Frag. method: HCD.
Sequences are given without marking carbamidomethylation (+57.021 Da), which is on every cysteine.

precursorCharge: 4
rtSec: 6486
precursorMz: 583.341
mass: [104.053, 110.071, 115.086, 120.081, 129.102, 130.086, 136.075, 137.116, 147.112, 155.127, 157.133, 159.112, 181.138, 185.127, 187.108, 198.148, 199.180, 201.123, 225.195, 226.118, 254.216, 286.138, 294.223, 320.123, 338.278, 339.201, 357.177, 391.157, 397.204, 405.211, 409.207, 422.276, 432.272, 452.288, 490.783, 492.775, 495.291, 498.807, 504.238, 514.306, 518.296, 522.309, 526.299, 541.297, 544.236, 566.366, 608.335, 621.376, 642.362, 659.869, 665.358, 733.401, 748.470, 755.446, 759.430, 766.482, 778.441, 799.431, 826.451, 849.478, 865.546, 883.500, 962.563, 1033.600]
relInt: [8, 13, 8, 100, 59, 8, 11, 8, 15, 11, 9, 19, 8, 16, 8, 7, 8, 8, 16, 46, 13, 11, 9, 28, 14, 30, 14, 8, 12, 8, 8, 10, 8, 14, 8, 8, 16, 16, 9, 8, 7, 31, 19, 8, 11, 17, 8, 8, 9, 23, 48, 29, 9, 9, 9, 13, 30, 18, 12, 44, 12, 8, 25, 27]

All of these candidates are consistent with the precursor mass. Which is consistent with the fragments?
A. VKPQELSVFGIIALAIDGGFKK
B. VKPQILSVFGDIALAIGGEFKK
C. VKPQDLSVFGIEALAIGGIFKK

Chosen: B (VKPQILSVFGDIALAIGGEFKK). Matched b and y ions by option: 2 for A, 14 for B and 2 for C.

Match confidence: confident
Annotation:
- 120.081: imm. F
- 129.102: y1-H2O
- 665.358: y6
- 226.118: internal PQ
- 849.478: y8
- 778.441: y7
- 339.201: internal PQI
- 733.401: y14++
- 320.123: internal FGD
- 1033.600: y10
- 962.563: y9
- 659.869: y13++
- 159.112: internal SV-CO
- 566.366: b5
- 185.127: internal IA
- 147.112: y1
- 357.177: internal GDIA
- 452.288: internal PQIL
- 766.482: b7
- 865.546: b8
- 826.451: y16++
- 286.138: internal GDI
- 422.276: y3
- 748.470: b7-H2O
- 157.133: internal IA-CO
- 201.123: internal LS
- 130.086: y1-NH3
- 187.108: internal SV
- 608.335: y5
- 391.157: internal GGEF
- 405.211: internal EFK